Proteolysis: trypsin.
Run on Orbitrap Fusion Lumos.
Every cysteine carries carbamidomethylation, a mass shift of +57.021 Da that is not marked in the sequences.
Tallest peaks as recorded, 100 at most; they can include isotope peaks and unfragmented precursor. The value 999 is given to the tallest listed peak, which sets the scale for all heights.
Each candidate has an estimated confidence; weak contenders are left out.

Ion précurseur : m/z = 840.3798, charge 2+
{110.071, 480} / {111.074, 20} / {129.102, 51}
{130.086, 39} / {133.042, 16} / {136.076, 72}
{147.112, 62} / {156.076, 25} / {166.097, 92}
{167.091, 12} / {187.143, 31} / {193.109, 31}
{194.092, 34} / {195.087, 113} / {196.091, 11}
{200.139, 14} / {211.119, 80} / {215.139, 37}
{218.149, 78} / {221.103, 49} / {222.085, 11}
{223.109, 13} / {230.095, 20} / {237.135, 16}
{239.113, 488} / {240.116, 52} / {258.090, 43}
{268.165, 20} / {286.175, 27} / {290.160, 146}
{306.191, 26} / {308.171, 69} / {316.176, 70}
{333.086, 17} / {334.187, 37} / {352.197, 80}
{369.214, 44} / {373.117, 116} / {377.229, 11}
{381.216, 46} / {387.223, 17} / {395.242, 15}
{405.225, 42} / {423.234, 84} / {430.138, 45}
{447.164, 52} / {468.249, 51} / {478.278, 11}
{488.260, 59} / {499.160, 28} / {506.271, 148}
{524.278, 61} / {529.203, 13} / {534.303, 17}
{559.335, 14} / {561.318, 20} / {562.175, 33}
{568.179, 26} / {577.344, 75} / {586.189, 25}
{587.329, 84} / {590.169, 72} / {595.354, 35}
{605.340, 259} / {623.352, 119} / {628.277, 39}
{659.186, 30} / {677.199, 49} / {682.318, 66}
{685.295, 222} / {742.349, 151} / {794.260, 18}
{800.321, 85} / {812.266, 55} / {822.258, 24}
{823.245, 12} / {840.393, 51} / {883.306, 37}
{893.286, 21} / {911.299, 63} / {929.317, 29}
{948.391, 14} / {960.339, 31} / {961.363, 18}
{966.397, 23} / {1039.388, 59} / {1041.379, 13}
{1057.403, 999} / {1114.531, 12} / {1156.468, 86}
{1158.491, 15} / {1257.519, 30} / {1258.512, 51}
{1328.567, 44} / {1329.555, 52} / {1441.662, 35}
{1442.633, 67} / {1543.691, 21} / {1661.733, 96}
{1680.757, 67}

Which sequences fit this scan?
HTLATVPCDGCSYAK
Confidence: near certain, 99%

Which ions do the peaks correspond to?
imm. H = 110.07, imm. H iso1 = 111.07, y1-H2O = 129.10, y1-NH3 = 130.09, imm. C(cam) = 133.04, imm. Y = 136.08, y1 = 147.11, int. TL-CO = 187.14, y2-H2O = 200.14, a2 = 211.12, int. TL = 215.14, y2 = 218.15, b2-H2O = 221.10, int. PC-CO = 230.10, b2 = 239.11, b2 iso1 = 240.12, int. PC = 258.09, int. TLA-H2O = 268.17, int. TLA = 286.18, int. CDG = 333.09, b3-H2O = 334.19, b3 = 352.20, int. ATVP = 369.21, int. PCD = 373.12, y3 = 381.22, int. TLAT = 387.22, a4 = 395.24, b4-H2O = 405.23, b4 = 423.23, int. PCDG = 430.14, y4 = 468.25, b5-H2O = 506.27, b5 = 524.28, y9++ = 529.20, int. PCDGC = 590.17, a6 = 595.35, b6-H2O = 605.34, b6 = 623.35, y5 = 628.28, int. PCDGCS = 677.20, y6 = 685.30, y7 = 800.32, y8 = 960.34, y9-H2O = 1039.39, y9 = 1057.40, y10 = 1156.47, y11 = 1257.52, y12 = 1328.57, y13 = 1441.66

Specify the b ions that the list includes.
b2, b3, b4, b5 and b6.

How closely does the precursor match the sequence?
+0.4 ppm, based on a calculated m/z of 840.3794.

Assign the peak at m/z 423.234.
The ion b4 gives the peak at m/z 423.234; it corresponds to the first 4 residues (HTLA), charge 1+.